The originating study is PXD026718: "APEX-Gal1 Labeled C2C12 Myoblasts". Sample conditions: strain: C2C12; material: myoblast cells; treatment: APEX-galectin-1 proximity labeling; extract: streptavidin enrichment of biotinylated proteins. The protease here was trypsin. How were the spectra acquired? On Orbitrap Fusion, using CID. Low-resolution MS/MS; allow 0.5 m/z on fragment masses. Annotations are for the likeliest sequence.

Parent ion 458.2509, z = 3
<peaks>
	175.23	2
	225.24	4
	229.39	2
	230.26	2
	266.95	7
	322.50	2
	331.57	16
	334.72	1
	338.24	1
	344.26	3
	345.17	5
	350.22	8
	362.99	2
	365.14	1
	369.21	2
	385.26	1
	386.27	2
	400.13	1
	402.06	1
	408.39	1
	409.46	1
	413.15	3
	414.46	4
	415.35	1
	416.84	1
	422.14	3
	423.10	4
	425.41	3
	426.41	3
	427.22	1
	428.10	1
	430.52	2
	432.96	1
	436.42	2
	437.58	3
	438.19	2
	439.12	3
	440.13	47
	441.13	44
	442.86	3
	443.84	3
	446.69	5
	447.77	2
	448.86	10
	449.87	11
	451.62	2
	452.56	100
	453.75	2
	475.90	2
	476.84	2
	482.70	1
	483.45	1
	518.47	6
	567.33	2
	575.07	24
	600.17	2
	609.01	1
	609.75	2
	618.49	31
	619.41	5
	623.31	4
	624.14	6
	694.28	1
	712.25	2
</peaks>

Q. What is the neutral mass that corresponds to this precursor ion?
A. By the relation M = (m/z − 1.00728) × 3, M is 1371.731 Da.

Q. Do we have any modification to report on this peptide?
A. Yes. Modification(s): a TMT 6/10/11-plex tag on K9.

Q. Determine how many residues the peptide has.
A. 10 amino acid residues.

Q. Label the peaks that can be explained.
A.
  225.24 b2
  331.57 y3²⁺
  452.56 parent-H2O³⁺
  518.47 y7²⁺
  575.07 y8²⁺
  618.49 y9²⁺
  712.25 b7

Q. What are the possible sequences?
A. HSLASTDEK(+229.16)R
Estimated confidence: very strong

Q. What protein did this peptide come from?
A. Prolow-density lipoprotein receptor-related protein 1 (Lrp1, Q91ZX7), residues 4520 to 4529.

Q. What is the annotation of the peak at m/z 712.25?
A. The signal at m/z 712.25 corresponds to b7, namely the first 7 residues (HSLASTD), charge 1+.